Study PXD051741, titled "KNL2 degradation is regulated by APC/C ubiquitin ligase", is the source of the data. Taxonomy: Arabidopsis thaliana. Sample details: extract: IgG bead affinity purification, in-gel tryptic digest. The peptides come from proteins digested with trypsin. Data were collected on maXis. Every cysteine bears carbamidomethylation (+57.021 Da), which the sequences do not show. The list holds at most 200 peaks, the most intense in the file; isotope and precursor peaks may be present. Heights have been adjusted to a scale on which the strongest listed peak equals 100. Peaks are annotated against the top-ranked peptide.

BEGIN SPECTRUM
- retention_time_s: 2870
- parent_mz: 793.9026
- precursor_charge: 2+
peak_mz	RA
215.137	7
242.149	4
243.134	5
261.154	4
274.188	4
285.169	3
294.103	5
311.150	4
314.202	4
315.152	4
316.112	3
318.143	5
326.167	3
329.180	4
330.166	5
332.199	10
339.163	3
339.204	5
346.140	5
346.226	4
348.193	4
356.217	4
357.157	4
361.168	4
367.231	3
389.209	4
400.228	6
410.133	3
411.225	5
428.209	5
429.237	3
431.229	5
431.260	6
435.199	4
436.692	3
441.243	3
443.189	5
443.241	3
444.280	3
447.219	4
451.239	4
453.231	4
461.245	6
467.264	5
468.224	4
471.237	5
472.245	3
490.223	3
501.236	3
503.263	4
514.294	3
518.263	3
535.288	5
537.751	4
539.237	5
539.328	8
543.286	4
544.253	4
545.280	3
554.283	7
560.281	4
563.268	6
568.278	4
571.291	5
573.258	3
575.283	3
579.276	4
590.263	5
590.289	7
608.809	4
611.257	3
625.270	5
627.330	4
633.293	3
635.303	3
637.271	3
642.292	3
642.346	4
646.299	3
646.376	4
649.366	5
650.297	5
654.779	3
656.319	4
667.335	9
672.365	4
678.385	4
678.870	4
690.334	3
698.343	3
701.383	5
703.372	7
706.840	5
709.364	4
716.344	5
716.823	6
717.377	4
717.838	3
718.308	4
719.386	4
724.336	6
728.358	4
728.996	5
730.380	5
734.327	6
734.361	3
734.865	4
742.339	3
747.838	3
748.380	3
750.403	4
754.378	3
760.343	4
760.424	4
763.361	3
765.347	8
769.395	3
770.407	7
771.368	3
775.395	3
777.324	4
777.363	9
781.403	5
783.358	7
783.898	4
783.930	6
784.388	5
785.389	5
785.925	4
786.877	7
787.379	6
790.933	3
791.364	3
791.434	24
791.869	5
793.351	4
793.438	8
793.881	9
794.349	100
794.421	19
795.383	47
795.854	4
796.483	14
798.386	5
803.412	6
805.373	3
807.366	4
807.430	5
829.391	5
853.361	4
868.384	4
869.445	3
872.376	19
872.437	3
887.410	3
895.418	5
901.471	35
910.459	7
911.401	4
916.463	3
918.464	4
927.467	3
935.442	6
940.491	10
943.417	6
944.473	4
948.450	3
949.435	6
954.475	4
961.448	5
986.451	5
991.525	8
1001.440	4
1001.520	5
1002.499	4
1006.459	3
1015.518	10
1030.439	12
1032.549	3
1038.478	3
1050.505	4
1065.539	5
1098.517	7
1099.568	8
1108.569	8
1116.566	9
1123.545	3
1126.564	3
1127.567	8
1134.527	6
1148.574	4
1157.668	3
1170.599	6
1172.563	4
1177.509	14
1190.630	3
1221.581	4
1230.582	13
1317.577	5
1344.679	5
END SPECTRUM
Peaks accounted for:
- 901.471: y8
- 1015.518: y9
- 1116.566: y10
- 554.283: b5-18
- 215.137: a2
- 703.372: y6
- 590.289: y5
- 461.245: y4
- 243.134: b2
- 1344.679: y12
- 356.217: b3
- 451.239: y8^2
- 453.231: b4-18
- 1126.564: b10
- 443.241: y4-18
- 573.258: y5-17
Call: [Acetyl]-SLLDTNPTIESQAR
Posterior probability: 80%
Lower-ranked matches: anything else (prob. 20%)